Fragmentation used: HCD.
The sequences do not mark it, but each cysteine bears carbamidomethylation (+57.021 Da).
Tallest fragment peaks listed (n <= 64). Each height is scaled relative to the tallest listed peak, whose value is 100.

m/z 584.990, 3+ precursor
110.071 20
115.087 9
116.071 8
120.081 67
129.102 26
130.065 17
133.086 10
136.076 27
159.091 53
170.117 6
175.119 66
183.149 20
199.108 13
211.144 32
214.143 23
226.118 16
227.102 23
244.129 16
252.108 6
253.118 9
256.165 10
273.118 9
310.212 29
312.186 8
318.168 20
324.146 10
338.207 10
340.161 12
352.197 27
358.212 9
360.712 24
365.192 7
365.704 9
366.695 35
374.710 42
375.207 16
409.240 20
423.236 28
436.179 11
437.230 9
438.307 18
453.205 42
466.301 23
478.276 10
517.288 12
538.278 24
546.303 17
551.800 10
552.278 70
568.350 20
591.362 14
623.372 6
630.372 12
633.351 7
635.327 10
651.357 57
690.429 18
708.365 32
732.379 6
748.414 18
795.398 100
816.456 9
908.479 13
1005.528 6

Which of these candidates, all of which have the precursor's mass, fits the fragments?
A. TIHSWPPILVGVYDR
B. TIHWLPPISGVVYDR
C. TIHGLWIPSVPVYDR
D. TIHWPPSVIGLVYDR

TIHWLPPISGVVYDR, listed as B.

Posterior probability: 0.90
Identified fragments: {"110.071": "imm(H)", "136.076": "imm(Y)", "159.091": "imm(W)", "175.119": "y1", "183.149": "int. LP-CO", "211.144": "int. LP", "226.118": "int. SGV-H2O", "244.129": "int. SGV", "256.165": "int. GVV", "273.118": "y2-NH3", "324.146": "int. HW", "352.197": "b3", "365.704": "b6-H2O++", "374.710": "b6++", "423.236": "b7++", "436.179": "y3-NH3", "437.230": "int. IHW", "453.205": "y3", "538.278": "b4", "551.800": "b10++", "552.278": "y4", "633.351": "b5-H2O", "651.357": "b5", "708.365": "y6", "748.414": "b6", "795.398": "y7", "908.479": "y8", "1005.528": "y9"}